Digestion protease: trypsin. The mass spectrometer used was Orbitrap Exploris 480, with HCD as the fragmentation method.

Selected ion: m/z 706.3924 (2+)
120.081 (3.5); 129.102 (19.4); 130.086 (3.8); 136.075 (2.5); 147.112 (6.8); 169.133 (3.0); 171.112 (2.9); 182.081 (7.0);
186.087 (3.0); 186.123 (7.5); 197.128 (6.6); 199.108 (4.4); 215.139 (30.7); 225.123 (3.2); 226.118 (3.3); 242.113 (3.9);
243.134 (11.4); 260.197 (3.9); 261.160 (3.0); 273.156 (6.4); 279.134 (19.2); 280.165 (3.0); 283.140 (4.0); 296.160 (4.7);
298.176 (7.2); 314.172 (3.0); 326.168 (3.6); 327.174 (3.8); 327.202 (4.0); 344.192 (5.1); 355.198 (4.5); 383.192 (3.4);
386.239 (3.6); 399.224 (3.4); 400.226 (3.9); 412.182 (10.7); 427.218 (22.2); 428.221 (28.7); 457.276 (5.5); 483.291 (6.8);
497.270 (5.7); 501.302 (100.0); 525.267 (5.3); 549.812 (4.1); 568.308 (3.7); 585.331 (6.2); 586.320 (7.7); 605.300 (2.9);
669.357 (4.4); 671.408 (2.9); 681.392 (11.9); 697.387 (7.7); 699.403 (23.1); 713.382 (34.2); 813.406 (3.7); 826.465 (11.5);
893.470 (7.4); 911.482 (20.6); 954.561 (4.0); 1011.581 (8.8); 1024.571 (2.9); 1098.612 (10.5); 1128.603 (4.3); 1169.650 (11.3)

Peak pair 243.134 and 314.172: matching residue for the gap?
Measured gap 71.038 versus residue mass 71.037: a match to alanine (A).

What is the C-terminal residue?
It is lysine (K).

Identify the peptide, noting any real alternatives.
EIASGKIPDPGSLK, very high

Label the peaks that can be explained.
y5 at 501.302; y7 at 713.382; a2 at 215.139; b7 at 699.403; b9 at 911.482; y1-H2O at 129.102; b7-H2O at 681.392; y8 at 826.465; b2 at 243.134; y12 at 1169.650; y11 at 1098.612; y10 at 1011.581; precursor-H2O²⁺ at 697.387; b6 at 586.320; GK internal at 186.123; b9-H2O at 893.470; y5-H2O at 483.291; y1 at 147.112; SGK internal at 273.156; y12²⁺ at 585.331; ASGK internal at 344.192; b3-H2O at 296.160; PGSL internal at 355.198; y11²⁺ at 549.812; y9 at 954.561; PGS internal at 242.113; y2 at 260.197; y1-NH3 at 130.086; b6-H2O at 568.308; IPD internal at 326.168; y4-H2O at 386.239; b4-H2O at 383.192; b2-H2O at 225.123; b3 at 314.172; a7 at 671.408

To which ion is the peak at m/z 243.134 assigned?
The identity of the m/z 243.134 peak is b2: the first 2 residues (EI), charge 1+.